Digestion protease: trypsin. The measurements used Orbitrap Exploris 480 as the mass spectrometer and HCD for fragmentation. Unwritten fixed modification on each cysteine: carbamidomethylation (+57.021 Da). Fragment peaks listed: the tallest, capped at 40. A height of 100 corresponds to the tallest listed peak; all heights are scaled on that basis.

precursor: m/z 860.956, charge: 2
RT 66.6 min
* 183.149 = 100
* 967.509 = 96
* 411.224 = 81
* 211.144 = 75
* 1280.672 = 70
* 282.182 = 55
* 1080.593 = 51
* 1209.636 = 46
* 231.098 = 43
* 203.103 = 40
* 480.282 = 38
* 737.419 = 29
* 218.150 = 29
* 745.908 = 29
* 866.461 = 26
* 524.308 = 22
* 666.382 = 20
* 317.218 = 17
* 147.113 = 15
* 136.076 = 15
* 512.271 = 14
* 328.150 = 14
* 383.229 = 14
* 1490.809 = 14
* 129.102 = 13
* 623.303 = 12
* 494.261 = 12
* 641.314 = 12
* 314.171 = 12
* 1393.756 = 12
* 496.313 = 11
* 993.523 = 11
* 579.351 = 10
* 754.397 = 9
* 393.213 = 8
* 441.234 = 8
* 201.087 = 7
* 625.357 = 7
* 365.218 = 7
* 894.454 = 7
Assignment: TEPLAEITEASVYVAK [almost certain]
Modifications: none
Molecular formula: C77H125N17O27
Calculated monoisotopic mass: 1719.8931 Da
Measured neutral mass: 1719.897 Da
Residues the ladder does not order: T1-E2
Marked peaks:
  147.113 y1
  218.150 y2
  317.218 y3
  480.282 y4
  579.351 y5
  666.382 y6
  737.419 y7
  866.461 y8
  967.509 y9
  1080.593 y10
  1209.636 y11
  1280.672 y12
  1393.756 y13
  1490.809 y14
  745.908 y14++
  231.098 b2
  328.150 b3
  441.234 b4
  512.271 b5
  641.314 b6
  754.397 b7
  129.102 y1-H2O
  494.261 b5-H2O
  623.303 b6-H2O
  203.103 a2
  183.149 internal PL-CO
  201.087 internal AE
  211.144 internal PL
  282.182 internal PLA
  314.171 internal LAE
  411.224 internal EPLA
  524.308 internal PLAEI
  625.357 internal PLAEIT
  136.076 immonium Y